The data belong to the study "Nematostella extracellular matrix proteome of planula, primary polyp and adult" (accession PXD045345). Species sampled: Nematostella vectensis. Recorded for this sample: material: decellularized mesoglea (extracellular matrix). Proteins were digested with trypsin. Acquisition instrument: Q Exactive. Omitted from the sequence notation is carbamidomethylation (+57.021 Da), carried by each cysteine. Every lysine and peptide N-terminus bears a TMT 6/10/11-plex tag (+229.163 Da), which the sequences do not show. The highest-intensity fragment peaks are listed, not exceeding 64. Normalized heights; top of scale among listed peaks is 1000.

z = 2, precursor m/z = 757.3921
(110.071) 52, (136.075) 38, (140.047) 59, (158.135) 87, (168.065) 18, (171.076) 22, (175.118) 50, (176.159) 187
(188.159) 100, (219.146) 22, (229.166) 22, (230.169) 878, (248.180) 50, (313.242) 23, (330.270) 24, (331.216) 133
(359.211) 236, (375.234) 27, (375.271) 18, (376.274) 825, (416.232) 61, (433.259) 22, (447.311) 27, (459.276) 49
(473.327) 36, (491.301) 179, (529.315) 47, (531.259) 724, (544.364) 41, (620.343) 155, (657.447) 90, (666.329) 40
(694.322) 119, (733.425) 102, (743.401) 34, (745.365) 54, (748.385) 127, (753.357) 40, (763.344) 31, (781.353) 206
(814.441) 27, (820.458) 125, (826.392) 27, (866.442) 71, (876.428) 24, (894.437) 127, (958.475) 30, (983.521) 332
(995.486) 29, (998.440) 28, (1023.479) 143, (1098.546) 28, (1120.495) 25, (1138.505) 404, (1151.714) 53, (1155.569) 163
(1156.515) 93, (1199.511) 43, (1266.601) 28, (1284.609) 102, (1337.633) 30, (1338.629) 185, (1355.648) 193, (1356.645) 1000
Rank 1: EGDYSIEDK
Confidence in the match: 99%
Formula: C60[13C]8H106N12[15N]2O24
Calculated monoisotopic mass: 1512.7713 Da
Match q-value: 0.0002
Organism: Nematostella vectensis
Matched peaks:
(110.071) 52 (unassigned), (136.075) 38 (Imm-Y), (140.047) 59 (unassigned), (158.135) 87 (unassigned), (168.065) 18 (unassigned), (171.076) 22 (unassigned), (175.118) 50 (unassigned), (176.159) 187 (unassigned)
(188.159) 100 (unassigned), (219.146) 22 (unassigned), (229.166) 22 (unassigned), (230.169) 878 (whole tag), (248.180) 50 (unassigned), (313.242) 23 (unassigned), (330.270) 24 (unassigned), (331.216) 133 (a1)
(359.211) 236 (b1), (375.234) 27 (unassigned), (375.271) 18 (unassigned), (376.274) 825 (y1), (416.232) 61 (b2), (433.259) 22 (unassigned), (447.311) 27 (unassigned), (459.276) 49 (unassigned)
(473.327) 36 (unassigned), (491.301) 179 (y2), (529.315) 47 (unassigned), (531.259) 724 (b3), (544.364) 41 (unassigned), (620.343) 155 (y3), (657.447) 90 (unassigned), (666.329) 40 (a4)
(694.322) 119 (b4), (733.425) 102 (y4), (743.401) 34 (unassigned), (745.365) 54 (unassigned), (748.385) 127 (prec-H2O++), (753.357) 40 (a5), (763.344) 31 (b5-H2O), (781.353) 206 (b5)
(814.441) 27 (unassigned), (820.458) 125 (y5), (826.392) 27 (unassigned), (866.442) 71 (a6), (876.428) 24 (b6-H2O), (894.437) 127 (b6), (958.475) 30 (unassigned), (983.521) 332 (y6)
(995.486) 29 (a7), (998.440) 28 (unassigned), (1023.479) 143 (b7), (1098.546) 28 (y7), (1120.495) 25 (b8-H2O), (1138.505) 404 (b8), (1151.714) 53 (unassigned), (1155.569) 163 (y8)
(1156.515) 93 (unassigned), (1199.511) 43 (unassigned), (1266.601) 28 (unassigned), (1284.609) 102 (unassigned), (1337.633) 30 (unassigned), (1338.629) 185 (unassigned), (1355.648) 193 (unassigned), (1356.645) 1000 (unassigned)